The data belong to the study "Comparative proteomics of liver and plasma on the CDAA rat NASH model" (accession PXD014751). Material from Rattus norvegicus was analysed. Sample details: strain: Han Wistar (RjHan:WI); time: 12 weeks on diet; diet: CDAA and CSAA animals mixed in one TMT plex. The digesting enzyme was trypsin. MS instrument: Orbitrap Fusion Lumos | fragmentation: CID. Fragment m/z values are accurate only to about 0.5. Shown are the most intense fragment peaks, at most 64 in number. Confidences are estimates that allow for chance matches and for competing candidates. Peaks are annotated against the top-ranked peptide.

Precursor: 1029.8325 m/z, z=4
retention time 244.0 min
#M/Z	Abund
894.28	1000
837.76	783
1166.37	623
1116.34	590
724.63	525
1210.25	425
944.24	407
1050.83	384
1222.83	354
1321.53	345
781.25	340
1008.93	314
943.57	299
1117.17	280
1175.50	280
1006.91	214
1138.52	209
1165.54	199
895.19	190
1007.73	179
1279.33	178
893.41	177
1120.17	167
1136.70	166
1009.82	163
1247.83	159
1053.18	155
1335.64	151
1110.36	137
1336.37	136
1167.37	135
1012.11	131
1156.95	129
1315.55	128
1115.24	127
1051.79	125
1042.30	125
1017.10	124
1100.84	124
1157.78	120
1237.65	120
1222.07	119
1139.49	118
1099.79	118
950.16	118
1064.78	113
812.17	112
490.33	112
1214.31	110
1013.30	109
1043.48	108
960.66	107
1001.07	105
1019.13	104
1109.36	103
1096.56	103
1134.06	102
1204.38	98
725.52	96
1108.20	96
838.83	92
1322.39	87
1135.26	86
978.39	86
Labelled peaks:
m/z 1237.65: y9+
m/z 812.17: y13++
m/z 950.16: y15++ +LY
m/z 1006.91: y16++ +N
m/z 1050.83: y17++ +S
m/z 1116.34: y18++ +M
m/z 1165.54: y19++ +V
m/z 1222.07: y20++ +L
m/z 490.33: b2+ +[TMT6plex]-FL
m/z 724.63: b9++
m/z 781.25: b10++ +L
m/z 837.76: b11++ +L
m/z 894.28: b12++ +L
m/z 943.57: b13++ +V
m/z 1166.37: b17++
m/z 1247.83: b18++ +Y
m/z 1100.84: b16-H2O++
Candidate: [TMT6plex]-FLPVK[TMT6plex]TTSDLLLVMSNLYSLNAGSLTMSEK[TMT6plex]R
Confidence: 90%
Mods: a TMT 6/10/11-plex tag on the N-terminus, a TMT 6/10/11-plex tag on K5 and a TMT 6/10/11-plex tag on K30
Chemical formula: C176[13C]12H314N41[15N]3O53S2
Calculated mass: 4115.2983 Da
Explained intensity: 44%
Bond coverage: 12 of 30
Protein match: UTP--glucose-1-phosphate uridylyltransferase (Ugp2, A0A9K3Y8H8)
Residues: 392-422
Species: Rattus norvegicus
Observed mass: 4115.301 Da
Residues whose order the peaks leave open: F1-L2, P3-D9, S19-A22, G23-R31